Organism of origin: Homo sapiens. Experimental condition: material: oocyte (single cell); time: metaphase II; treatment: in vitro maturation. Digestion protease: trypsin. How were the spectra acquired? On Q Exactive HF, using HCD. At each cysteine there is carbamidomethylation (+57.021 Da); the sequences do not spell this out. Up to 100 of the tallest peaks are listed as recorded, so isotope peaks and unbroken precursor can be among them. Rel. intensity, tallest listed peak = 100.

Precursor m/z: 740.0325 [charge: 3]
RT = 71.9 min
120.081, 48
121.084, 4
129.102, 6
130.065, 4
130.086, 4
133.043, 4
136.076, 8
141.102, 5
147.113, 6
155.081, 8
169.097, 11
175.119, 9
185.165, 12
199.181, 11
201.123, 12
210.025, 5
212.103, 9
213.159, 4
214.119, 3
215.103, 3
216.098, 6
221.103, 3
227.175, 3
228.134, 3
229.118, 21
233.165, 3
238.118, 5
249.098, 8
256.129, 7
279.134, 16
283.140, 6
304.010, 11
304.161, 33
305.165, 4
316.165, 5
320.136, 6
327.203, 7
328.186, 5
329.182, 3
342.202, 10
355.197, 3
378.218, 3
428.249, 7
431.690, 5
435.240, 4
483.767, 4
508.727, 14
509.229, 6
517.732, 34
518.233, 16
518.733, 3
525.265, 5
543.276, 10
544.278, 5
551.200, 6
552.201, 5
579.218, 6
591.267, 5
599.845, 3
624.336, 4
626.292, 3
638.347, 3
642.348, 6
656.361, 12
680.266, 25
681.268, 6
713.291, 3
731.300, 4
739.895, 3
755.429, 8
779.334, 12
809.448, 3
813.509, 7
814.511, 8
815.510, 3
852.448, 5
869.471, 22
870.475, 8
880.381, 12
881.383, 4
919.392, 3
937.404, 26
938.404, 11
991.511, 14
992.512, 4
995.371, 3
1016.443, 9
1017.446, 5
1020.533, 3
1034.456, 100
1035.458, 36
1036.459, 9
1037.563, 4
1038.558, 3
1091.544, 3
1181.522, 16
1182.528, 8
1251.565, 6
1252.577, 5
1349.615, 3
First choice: IDVSQLVNPAFPGTVTCDER
Probability: 99%
Mods: only the fixed ones; Chemical formula: C95H152N26O33S; Error: +0.9 ppm; Cleavages seen: 15 of 19; Protein: Zona pellucida sperm-binding protein 2 (ZP2, Q05996); Order not shown by the fragments: I1-D2, S4-Q5, P9-A10, C17-D18
Peak identities:
120.081,immonium F
121.084,immonium F 13C
133.043,immonium C(cam)
141.102,internal PA-CO
155.081,internal PG
169.097,internal PA
175.119,y1
185.165,internal LV-CO
201.123,a2
212.103,internal NP
213.159,internal LV
214.119,internal VN
215.103,internal DV
216.098,internal SQ
229.118,b2
238.118,internal PGT-H2O
256.129,internal PGT
283.140,internal NPA
304.161,y2
305.165,y2 13C
316.165,internal PAF
327.203,internal LVN
328.186,b3
329.182,internal SQL
355.197,internal PGTV
428.249,internal VSQL
431.690,y7-H2O^2+
508.727,y9-H2O^2+
509.229,y9-H2O^2+ 13C
517.732,y9^2+
518.233,y9^2+ 13C
518.733,y9^2+ 13C2
525.265,b5-H2O
543.276,b5
544.278,b5 13C
579.218,y4
591.267,y10^2+
638.347,b6-H2O
656.361,b6
680.266,y5
681.268,y5 13C
755.429,b7
779.334,y6
852.448,b8-NH3
869.471,b8
870.475,b8 13C
880.381,y7
881.383,y7 13C
919.392,y8-H2O
937.404,y8
938.404,y8 13C
1016.443,y9-H2O
1017.446,y9-H2O 13C
1020.533,b10-NH3
1034.456,y9
1035.458,y9 13C
1036.459,y9 13C2
1037.563,b10
1038.558,b10 13C
1181.522,y10
1182.528,y10 13C
1349.615,y12